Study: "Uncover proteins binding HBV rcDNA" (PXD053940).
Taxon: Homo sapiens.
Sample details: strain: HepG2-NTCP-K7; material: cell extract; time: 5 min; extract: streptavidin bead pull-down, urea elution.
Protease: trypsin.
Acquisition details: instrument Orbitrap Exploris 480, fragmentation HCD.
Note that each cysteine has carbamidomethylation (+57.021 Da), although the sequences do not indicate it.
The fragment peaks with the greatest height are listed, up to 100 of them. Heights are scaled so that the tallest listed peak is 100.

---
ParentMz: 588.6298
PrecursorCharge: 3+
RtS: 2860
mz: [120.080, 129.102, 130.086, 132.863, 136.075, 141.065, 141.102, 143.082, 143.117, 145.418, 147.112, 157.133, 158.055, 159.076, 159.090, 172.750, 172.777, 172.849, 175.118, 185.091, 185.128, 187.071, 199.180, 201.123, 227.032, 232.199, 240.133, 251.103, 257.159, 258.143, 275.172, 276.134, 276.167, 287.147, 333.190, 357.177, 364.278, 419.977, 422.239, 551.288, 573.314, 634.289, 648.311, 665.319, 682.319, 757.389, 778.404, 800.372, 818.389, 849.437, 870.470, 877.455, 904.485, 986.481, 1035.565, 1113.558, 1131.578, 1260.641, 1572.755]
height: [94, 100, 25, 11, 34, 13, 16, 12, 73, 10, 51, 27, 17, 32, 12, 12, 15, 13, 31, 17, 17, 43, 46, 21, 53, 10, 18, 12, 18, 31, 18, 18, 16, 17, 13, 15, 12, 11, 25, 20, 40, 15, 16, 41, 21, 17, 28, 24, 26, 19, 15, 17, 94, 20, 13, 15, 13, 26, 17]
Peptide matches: unassigned